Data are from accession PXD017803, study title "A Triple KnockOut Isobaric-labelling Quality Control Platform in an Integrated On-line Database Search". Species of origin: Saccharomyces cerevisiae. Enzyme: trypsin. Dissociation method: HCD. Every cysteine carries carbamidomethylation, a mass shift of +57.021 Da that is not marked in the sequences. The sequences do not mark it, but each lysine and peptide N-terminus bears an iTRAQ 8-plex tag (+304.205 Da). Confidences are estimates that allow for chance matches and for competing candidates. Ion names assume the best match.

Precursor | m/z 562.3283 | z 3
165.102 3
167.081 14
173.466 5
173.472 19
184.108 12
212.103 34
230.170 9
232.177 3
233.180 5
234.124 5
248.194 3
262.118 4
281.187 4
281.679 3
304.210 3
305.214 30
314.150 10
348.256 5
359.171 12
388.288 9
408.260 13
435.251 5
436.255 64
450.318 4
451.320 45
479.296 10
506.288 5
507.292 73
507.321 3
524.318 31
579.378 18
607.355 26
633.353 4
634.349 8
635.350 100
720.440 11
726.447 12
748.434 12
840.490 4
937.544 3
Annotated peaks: y1 +K (451.320); y2 +Q (579.378); y3 +F (726.447); y4 +N (840.490); y5 +P (937.544); b1 +M (436.255); b2 +A (507.292); b3 +Q (635.350); b4 +I (748.434); y2-NH3^2+ (281.679); a1 (408.260); a2 (479.296); a3 (607.355); a4 (720.440); int PN-CO (184.108); int PN (212.103); int NF-CO (234.124); int NF (262.118); int PNF (359.171); cleaved tag (305.214)
Match: MAQIPNFQK [99%]
Monoisotopic mass: 1683.9592 Da | Precursor error: +2.3 ppm | Backbone bonds with an ion: 8 of 8 | Protein: Rotenone-insensitive NADH-ubiquinone oxidoreductase, mitochondrial (NDI1, P32340) | Observed mass: 1683.963 Da